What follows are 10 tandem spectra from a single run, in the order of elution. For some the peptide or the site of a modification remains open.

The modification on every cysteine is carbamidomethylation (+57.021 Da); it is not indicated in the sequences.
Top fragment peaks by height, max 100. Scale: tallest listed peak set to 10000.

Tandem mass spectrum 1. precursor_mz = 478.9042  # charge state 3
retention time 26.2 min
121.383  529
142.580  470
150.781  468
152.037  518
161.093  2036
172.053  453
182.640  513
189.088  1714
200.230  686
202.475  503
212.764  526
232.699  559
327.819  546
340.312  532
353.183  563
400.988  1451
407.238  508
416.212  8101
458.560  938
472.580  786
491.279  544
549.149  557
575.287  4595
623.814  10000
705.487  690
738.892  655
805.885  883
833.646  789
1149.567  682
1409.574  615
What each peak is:
| m/z | ion |
|---|---|
| 161.093 | a2 |
| 189.088 | b2 |
| 416.212 | y11 3+ |
| 575.287 | y10 2+ |
| 623.814 | y11 2+ |
| 1149.567 | y10 |
Peptide: TSPPTSHEHSNIK, probability 60% or another sequence or form, probability 40%

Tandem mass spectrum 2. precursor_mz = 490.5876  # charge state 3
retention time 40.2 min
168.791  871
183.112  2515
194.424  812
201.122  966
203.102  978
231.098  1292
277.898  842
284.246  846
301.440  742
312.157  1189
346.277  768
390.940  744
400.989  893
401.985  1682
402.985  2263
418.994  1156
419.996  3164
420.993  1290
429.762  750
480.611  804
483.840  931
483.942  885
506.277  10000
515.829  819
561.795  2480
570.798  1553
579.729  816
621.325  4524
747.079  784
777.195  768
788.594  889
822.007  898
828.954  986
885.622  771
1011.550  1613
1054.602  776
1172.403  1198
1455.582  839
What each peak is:
| m/z | ion |
|---|---|
| 201.122 | a2 |
| 312.157 | b3-H2O |
| 506.277 | y8 2+ |
| 561.795 | y9-H2O 2+ |
| 570.798 | y9 2+ |
| 621.325 | y10 2+ |
| 1011.550 | y8 |
Peptide: EVTEPK[Succinyl]KADQPK, probability 35% or EVTEPKKADQPK[Succinyl], probability 30% or EVTEPKK[Succinyl]ADQPK, probability 15% or another sequence or form, probability 20%
These differ only in where the modification sits.

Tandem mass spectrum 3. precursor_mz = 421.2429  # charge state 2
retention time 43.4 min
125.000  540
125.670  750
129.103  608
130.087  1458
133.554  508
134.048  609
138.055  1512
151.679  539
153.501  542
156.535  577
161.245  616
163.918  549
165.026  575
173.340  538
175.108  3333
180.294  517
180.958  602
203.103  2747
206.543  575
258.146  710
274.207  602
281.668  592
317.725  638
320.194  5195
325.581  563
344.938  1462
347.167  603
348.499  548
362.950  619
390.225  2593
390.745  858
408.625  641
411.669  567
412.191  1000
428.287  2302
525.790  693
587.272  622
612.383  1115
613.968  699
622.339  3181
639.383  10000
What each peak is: nothing assigned
Peptide: unassigned

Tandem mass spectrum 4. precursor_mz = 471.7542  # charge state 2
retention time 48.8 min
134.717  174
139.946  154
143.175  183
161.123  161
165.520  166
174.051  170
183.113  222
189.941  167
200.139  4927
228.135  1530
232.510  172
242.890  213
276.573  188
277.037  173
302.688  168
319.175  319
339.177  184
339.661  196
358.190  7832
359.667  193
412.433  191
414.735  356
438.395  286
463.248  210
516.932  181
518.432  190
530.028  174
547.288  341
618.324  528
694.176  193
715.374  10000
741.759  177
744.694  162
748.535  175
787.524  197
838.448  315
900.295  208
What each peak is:
| m/z | ion |
|---|---|
| 200.139 | a2 |
| 228.135 | b2 |
| 319.175 | y3 |
| 358.190 | y7 2+ |
| 414.735 | y8 2+ |
| 463.248 | precursor-NH3 2+ |
| 618.324 | y6 |
| 715.374 | y7 |
Peptide: NLPPTTSGR, probability 75% or another sequence or form, probability 25%

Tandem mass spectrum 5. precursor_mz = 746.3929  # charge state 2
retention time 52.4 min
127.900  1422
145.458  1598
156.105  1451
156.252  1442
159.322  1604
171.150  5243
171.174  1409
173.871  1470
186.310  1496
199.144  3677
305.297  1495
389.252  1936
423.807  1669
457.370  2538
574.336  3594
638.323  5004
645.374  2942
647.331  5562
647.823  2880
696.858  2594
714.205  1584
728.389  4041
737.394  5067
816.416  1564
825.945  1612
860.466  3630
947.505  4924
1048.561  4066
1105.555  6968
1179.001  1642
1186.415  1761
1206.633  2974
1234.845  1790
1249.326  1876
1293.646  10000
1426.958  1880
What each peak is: nothing assigned
Peptide: unknown

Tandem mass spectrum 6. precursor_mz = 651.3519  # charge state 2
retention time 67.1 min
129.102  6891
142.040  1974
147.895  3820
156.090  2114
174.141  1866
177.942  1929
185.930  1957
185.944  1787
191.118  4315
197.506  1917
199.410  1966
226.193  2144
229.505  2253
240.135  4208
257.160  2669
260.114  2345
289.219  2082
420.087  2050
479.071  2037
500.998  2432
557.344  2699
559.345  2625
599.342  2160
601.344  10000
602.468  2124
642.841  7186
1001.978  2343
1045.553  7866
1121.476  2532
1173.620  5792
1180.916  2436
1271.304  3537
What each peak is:
| m/z | ion |
|---|---|
| 129.102 | y1-H2O |
| 240.135 | b2-NH3 |
| 257.160 | b2 |
| 559.345 | y4 |
| 642.841 | precursor-NH3 2+ |
| 1045.553 | y8 |
| 1173.620 | y9 |
Peptide: KQEELDAK[Succinyl]LK, probability 55% or KQEELDAKLK[Succinyl], probability 10% or another sequence or form, probability 35%
These differ only in where the modification sits.

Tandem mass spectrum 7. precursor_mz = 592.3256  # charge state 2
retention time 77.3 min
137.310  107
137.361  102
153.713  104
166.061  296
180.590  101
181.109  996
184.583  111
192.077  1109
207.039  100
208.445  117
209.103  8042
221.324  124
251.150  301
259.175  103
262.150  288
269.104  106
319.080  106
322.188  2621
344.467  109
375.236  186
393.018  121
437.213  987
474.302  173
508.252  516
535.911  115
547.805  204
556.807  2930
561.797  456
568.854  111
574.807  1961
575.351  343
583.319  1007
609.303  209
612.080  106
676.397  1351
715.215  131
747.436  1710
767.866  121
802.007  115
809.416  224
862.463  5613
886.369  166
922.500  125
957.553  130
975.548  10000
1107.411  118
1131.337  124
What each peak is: nothing assigned
Peptide: no confident match

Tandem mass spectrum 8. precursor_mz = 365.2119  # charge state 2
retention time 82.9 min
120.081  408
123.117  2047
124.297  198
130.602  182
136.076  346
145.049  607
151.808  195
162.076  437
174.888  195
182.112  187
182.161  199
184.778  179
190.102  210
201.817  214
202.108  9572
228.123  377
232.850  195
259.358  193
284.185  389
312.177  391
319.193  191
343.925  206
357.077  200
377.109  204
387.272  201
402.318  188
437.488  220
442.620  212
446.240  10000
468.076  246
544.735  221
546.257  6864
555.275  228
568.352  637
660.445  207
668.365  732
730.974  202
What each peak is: nothing assigned
Peptide: unidentified

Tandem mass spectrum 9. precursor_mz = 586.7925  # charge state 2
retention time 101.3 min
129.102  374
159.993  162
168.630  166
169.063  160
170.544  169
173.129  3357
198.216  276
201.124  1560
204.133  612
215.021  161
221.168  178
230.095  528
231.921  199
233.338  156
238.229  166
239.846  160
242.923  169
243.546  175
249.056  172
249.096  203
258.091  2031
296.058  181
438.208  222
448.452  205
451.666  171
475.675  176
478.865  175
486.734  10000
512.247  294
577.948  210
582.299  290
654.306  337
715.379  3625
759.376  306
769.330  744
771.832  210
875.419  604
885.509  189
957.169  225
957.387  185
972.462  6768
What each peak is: nothing assigned
Peptide: no reliable match

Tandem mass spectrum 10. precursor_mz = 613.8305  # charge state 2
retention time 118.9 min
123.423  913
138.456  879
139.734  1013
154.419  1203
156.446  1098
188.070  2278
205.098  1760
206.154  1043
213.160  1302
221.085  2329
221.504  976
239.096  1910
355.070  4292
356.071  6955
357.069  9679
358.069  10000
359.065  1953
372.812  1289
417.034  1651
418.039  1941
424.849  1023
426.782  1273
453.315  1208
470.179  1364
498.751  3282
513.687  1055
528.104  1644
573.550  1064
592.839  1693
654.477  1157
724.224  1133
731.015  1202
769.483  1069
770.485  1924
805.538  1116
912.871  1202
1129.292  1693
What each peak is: nothing assigned
Peptide: none found

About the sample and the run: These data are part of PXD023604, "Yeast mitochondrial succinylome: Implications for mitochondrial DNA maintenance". Sample origin: Saccharomyces cerevisiae. Conditions of this sample: material: mitochondria (mitoplasts); genotype: wild type; extract: anti-succinyllysine enrichment. Cleaved with trypsin. Data were collected with HCD fragmentation on LTQ Orbitrap Elite.